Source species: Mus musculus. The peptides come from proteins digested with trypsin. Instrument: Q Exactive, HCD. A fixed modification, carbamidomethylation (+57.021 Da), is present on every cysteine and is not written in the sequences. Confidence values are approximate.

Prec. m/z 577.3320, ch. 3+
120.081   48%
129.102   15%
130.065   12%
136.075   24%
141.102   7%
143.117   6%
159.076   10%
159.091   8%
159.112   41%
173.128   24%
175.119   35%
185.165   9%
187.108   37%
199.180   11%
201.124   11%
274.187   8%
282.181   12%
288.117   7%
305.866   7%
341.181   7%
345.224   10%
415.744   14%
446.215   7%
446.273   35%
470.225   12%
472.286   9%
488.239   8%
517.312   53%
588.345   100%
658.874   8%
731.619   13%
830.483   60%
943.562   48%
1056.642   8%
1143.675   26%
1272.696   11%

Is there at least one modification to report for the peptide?
Yep: a diglycine remnant of ubiquitin on K10.

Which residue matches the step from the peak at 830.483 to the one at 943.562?
The step is 113.079; leucine or isoleucine (L/I) has residue mass 113.084 and matches it.

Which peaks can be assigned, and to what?
159.076: int SA, 159.112: a2, 173.128: int SL-CO, 175.119: y1, 187.108: b2, 201.124: int SL, 274.187: y2, 282.181: b3-H2O, 288.117: int SAE, 345.224: y3, 415.744: y7^2, 446.273: y4, 472.286: y8^2, 517.312: y5, 588.345: y6, 830.483: y7, 943.562: y8, 1056.642: y9, 1143.675: y10

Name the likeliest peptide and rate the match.
VSLSAESLLK(gg)AATAVR
Certainty: confident, 99%
Alternatives: -

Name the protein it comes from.
ETS-related transcription factor Elf-2 (Elf2, Q9JHC9), residues 323 to 338.